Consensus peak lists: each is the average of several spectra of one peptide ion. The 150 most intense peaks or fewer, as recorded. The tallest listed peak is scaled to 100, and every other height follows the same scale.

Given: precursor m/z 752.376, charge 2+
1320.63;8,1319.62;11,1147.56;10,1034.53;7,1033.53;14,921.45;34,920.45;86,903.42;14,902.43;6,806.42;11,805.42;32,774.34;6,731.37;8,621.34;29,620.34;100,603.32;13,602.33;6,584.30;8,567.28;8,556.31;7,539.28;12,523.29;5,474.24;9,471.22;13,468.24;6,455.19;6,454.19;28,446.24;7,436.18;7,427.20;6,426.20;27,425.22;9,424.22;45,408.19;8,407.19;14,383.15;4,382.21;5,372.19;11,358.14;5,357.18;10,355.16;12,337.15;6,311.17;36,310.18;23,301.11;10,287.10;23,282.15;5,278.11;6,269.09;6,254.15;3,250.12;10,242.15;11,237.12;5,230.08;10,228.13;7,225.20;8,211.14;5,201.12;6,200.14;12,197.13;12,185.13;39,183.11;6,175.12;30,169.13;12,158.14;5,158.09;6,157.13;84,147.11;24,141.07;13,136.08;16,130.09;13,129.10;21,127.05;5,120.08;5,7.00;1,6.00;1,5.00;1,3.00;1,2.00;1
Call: ALGN[+0.9840]NIN[+0.9840]GQPVNYK
ID confidence: firm, 98%
Formula: C65H102N18O23 | Explained intensity: 81% | Bonds covered: 11 of 13 | Species: Escherichia coli
Explained peaks: 620.34 [y5], 920.45 [y8], 157.13 [a2], 424.22 [y3], 185.13 [b2], 311.17 [internal PVN], 921.45 [y8 iso1], 805.42 [y7], 621.34 [y5 iso1], 454.19 [b5-NH3], 147.11 [y1], 310.18 [y2], 287.10 [internal GN[+0.9840]N], 129.10 [y1-H2O], 136.08 [imm Y], 407.19 [y3-NH3], 1033.53 [y9], 903.42 [y8-NH3], 130.09 [y1-NH3], 471.22 [b5], 603.32 [y5-NH3], 200.14 [internal NI-CO], 197.13 [internal PV], 169.13 [internal PV-CO], 242.15 [b3], 1319.62 [y12], 806.42 [y7 iso1], 357.18 [b4], 250.12 [internal NY-CO], 230.08 [internal N[+0.9840]N], 301.11 [internal N[+0.9840]GQ], 1147.56 [y10], 474.24 [internal PVNY], 425.22 [y3 iso1], 567.28 [b6-NH3], 408.19 [y3-NH3 iso1], 584.30 [b6], 731.37 [y6-NH3], 1320.63 [y12 iso1], 228.13 [internal NI], 1034.53 [y9 iso1], 556.31 [a6], 278.11 [internal NY], 455.19 [b5-NH3 iso1], 158.14 [a2 iso1], 382.21 [internal GQPV], 523.29 [y4]

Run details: Species: Escherichia coli. The method of fragmentation was HCD.